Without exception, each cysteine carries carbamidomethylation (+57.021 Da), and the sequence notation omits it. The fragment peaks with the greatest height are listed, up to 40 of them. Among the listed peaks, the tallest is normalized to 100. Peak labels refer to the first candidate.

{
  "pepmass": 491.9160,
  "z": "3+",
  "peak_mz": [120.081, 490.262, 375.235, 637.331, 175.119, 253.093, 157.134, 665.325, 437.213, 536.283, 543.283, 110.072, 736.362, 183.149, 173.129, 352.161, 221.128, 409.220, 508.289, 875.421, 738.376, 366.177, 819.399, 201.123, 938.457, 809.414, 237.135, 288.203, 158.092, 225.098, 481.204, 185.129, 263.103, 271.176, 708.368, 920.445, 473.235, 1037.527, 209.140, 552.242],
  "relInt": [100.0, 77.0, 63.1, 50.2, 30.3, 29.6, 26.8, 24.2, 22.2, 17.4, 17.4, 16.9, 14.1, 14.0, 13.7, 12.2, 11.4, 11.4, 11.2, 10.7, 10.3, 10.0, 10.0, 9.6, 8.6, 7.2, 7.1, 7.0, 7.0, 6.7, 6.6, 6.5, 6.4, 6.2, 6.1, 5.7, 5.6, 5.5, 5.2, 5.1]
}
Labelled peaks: 175.119 y(1) +R; 288.203 y(2) +L; 375.235 y(3) +S; 490.262 y(4) +D; 637.331 y(5) +F; 738.376 y(6) +T; 809.414 y(7) +A; 938.457 y(8) +E; 1037.527 y(9) +V; 185.129 b(2) +AL; 437.213 b(4) +DH; 536.283 b(5) +V; 665.325 b(6) +E; 736.362 b(7) +A; 158.092 y(1)-NH3; 271.176 y(2)-NH3; 473.235 y(4)-NH3; 920.445 y(8)-H2O; 819.399 b(8)-H2O; 157.134 a(2); 409.220 a(4); 508.289 a(5); 708.368 a(7); 173.129 SL-CO internal; 201.123 SL internal; 209.140 HV-CO internal; 225.098 DH-CO internal; 237.135 HV internal; 253.093 DH internal; 263.103 FD internal; 352.161 DHV internal; 366.177 LDH internal; 481.204 DHVE internal; 110.072 immonium H; 120.081 immonium F
Possible identities: {"ALDHVEATFDSLR": "99%"}
Modifications: none | Monoisotopic mass: 1472.7260 Da | Share of listed intensity explained: 92% | Bonds covered: 10 of 12 | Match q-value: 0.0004 | Neutral mass: 1472.726 Da

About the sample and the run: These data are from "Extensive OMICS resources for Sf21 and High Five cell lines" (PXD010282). The study covers Spodoptera frugiperda and Trichoplusia ni. The sample: strain: Sf21; material: cells; extract: tryptic peptides, high pH reversed-phase prefractionated; method: MaxQuant Andromeda peak list, HCD FTMS. Digestion protease: trypsin. The peak lists were processed by MaxQuant, which moves fragments of known charge to their 1+ m/z.